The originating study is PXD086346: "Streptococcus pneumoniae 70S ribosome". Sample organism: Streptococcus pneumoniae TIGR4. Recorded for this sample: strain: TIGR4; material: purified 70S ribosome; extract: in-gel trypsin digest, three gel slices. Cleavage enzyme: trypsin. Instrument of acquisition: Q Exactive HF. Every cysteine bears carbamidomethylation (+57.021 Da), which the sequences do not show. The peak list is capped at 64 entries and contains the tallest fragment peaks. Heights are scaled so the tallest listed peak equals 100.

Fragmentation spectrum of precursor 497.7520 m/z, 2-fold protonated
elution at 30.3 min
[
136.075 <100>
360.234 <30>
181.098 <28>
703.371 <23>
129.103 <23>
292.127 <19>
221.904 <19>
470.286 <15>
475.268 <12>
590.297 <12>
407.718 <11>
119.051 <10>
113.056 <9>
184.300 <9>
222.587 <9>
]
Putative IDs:
1) YQLDDKGR [near certain, 99%]
PTMs: none
Theoretical neutral mass: 993.4880 Da
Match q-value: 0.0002
Protein's organism: Streptococcus pneumoniae
Residues the ladder does not order: Y1-Q2, K6-R8
Ion assignments:
- 136.075: immonium Y
- 360.234: y3
- 703.371: y6
- 292.127: b2
- 475.268: y4
- 590.297: y5